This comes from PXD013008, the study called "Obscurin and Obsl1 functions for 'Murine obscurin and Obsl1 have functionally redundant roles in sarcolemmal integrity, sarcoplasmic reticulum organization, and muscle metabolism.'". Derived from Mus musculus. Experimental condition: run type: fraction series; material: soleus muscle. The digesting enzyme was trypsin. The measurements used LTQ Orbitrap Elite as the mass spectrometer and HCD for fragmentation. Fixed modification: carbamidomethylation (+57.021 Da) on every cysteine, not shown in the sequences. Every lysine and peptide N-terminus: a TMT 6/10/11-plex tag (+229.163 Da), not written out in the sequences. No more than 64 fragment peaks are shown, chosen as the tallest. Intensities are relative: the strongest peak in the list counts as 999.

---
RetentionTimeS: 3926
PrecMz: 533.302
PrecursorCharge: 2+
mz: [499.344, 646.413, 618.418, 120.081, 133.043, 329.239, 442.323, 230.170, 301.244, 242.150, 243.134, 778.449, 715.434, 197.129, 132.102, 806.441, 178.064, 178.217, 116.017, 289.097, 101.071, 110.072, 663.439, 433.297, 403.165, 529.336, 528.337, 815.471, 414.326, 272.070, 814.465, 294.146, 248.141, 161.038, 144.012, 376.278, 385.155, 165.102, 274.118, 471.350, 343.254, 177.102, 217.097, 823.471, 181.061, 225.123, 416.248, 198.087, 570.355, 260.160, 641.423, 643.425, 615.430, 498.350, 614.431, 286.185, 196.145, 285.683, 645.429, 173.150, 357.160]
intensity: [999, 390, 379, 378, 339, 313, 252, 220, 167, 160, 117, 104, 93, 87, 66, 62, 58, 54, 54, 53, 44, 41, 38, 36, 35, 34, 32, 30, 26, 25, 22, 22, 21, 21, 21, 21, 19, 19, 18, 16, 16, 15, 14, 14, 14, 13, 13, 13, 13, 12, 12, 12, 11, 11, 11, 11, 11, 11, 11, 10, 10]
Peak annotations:
132.102,y1 +L
260.160,y2 +Q
329.239,b1 +V
442.323,b2 +L
499.344,b3 +G
646.413,b4 +F
806.441,b5 +C
242.150,y2-H2O
243.134,y2-NH3
403.165,y3-NH3
301.244,a1
414.326,a2
471.350,a3
618.418,a4
778.449,a5
289.097,internal CQ
101.071,imm. Q
120.081,imm. F
133.043,imm. C(cam)
230.170,whole tag
Match: VLGFCQL
Assignment confidence: very high
Alternatives: none close
Termini: one end was not made by the enzyme